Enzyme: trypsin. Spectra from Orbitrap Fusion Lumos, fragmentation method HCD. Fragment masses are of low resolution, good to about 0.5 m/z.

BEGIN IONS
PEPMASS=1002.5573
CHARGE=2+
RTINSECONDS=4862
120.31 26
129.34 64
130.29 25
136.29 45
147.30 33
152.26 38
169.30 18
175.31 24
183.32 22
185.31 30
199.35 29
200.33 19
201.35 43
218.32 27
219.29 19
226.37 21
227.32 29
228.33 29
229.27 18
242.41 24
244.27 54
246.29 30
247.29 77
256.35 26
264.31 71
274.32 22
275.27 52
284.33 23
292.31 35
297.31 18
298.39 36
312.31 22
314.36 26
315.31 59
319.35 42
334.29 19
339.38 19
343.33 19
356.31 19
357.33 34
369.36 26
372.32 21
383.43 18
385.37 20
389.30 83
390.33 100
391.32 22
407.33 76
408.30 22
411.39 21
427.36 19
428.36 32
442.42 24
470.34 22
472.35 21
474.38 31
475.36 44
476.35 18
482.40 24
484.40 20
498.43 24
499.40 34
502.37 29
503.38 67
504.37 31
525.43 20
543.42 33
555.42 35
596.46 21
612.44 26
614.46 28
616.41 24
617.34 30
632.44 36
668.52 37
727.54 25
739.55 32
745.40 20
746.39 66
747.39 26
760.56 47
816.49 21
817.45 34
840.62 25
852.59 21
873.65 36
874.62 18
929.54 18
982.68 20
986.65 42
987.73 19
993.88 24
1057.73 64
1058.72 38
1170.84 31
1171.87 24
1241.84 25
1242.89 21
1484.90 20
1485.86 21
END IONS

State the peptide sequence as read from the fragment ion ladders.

Precursor: m/z 1002.5573; charge: 2+; neutral mass: 2003.100 Da.

The y ions, taken from the C-terminus, build up from water plus a proton (19.018):
y1 147.30: +128.28 = K/Q
y2 218.32: +71.02 = A
y3 319.35: +101.03 = T
y4 390.33: +70.98 = A
y5 503.38: +113.05 = L/I
y6 632.44: +129.06 = E
y7 760.56: +128.12 = K/Q
y8 873.65: +113.09 = L/I
y9 986.65: +113.00 = L/I
y10 1057.73: +71.08 = A
y11 1170.84: +113.11 = L/I
y12 1241.84: +71.00 = A
Gap between the last y ion and the whole peptide (MH+): 762.27 = a gap (residues unknown)

b series (read from the N-terminus; start 1.007, a proton):
b2 292.31: +291.30 = a mass that would fit C(+57.02) + M, or K/Q + Y
b3 407.33: +115.02 = D

From b 407.33, y 1241.84 and the neutral mass: 355.94 = a gap (residues unknown)

From these steps alone: (291.30 Da)D(355.94 Da)ALALL(K/Q)ELATA(K/Q). L is written for L/I.

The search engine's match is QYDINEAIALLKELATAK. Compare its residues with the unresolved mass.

The gap of 291.30 is QY, calculated 291.122.
The gap of 355.94 is INE, calculated 356.170.
Peptide mass: 2003.094 Da (calculated).

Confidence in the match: secure, 99%
Peak labels: y1 (147.30), y2 (218.32), y3 (319.35), y4 (390.33), y5 (503.38), y6 (632.44), y7 (760.56), y8 (873.65), y9 (986.65), y10 (1057.73), y11 (1170.84), y12 (1241.84), b2 (292.31), b3 (407.33), y4-H2O (372.32), y6-H2O (614.46), b2-NH3 (275.27), b3-H2O (389.30), b4-H2O (502.37), b5-H2O (616.41), b5-NH3 (617.34), b6-H2O (745.40), b6-NH3 (746.39), b7-H2O (816.49), b7-NH3 (817.45), b8-H2O (929.54), a2 (264.31), y14 or b13-NH3 (1484.90), parent-H2O(2+) (993.88), imm. Y (136.29), y4 isotope (391.32), b3 isotope (408.30), b6-NH3 isotope (747.39), y8 isotope (874.62), y9 isotope (987.73), y10 isotope (1058.72), y11 isotope (1171.87), y12 isotope (1242.89)